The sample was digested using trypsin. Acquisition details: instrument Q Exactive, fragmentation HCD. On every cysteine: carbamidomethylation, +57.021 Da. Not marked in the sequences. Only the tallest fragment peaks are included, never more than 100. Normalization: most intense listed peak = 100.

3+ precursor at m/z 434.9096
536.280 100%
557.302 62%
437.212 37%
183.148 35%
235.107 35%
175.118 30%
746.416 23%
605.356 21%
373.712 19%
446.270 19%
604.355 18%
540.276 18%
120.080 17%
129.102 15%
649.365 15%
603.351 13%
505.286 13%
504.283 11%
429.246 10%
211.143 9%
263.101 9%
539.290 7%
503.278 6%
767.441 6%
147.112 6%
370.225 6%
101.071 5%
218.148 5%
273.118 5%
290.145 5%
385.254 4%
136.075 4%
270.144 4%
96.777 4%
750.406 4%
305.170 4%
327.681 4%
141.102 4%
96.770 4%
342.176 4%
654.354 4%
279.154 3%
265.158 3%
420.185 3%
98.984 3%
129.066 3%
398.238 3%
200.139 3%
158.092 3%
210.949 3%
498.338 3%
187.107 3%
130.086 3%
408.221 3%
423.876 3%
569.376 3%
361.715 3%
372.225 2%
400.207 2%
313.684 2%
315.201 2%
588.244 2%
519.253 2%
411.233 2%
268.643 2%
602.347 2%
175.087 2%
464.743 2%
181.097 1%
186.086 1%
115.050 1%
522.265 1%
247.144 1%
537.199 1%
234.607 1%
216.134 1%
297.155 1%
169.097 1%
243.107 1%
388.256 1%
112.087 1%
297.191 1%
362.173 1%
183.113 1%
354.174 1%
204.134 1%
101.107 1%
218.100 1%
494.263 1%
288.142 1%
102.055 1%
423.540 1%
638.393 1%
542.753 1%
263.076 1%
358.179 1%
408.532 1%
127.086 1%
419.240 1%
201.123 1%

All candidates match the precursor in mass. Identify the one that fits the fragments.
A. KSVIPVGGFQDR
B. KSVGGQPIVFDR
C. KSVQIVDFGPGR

B

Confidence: almost certain, 99%
Fragment annotation: y1 175.118, y2 290.145, y3 437.212, y4 536.280, y4(2+) 268.643, y5 649.365, y6 746.416, y6(2+) 373.712, b2 216.134, b3 315.201, b4 372.225, b5 429.246, b6 557.302, b6(2+) 279.154, b7 654.354, b7(2+) 327.681, b8 767.441, y1-NH3 158.092, y2-NH3 273.118, y3-NH3 420.185, y4-NH3 519.253, b3-H2O 297.191, b5-H2O 411.233, b6-H2O 539.290, b6-NH3 540.276, b8-NH3 750.406, a1 101.107, GG internal 115.050, SV-H2O internal 169.097, PI-CO internal 183.148, GQ internal 186.086, SV internal 187.107, PI internal 211.143, FD-CO internal 235.107, GGQ internal 243.107, VF internal 247.144, FD internal 263.101, VGGQ internal 342.176, imm. Q 101.071, imm. R-NH3 112.087, imm. F 120.080